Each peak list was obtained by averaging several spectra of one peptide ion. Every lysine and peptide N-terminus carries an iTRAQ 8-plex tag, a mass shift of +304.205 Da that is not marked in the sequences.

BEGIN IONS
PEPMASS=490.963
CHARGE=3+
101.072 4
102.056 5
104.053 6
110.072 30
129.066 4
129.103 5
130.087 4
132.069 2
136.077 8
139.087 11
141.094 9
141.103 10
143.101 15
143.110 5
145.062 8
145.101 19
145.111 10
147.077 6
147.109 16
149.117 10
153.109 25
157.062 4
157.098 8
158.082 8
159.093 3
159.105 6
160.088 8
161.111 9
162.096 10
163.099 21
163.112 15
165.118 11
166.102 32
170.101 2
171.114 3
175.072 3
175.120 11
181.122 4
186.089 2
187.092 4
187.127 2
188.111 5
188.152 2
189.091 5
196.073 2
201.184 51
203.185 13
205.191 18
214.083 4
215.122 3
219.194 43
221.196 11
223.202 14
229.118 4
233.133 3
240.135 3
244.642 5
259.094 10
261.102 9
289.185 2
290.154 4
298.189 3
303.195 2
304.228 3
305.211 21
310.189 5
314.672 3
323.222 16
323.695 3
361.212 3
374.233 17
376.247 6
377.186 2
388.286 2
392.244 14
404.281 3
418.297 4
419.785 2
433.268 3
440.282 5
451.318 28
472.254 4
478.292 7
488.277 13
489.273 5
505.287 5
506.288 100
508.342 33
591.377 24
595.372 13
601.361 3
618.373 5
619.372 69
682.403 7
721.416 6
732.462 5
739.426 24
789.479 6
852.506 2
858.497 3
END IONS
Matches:
1. SNLLGSSGK	0.99
Modifications: only the fixed ones; Chemical formula: C49[13C]14H111N17[15N]2O20; Monoisotopic mass: 1469.8663 Da; Matched intensity: 37%; Cleavages seen: 8 of 8; Residues whose order the peaks leave open: none
Assignments:
ion	m/z
y1	451.318
y2	508.342
y3	595.372
y3(2+)	298.189
y4	682.403
y5	739.426
y6	852.506
b1	392.244
b2	506.288
b3	619.372
b4	732.462
b5	789.479
y3-H2O(2+)	289.185
y5-H2O	721.416
y5-H2O(2+)	361.212
b2-H2O	488.277
b3-H2O	601.361
b6-H2O	858.497
a2	478.292
a3	591.377
intact tag	305.211
b2-H2O+i	489.273

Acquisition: Species sampled: Escherichia coli. Fragmentation used: HCD.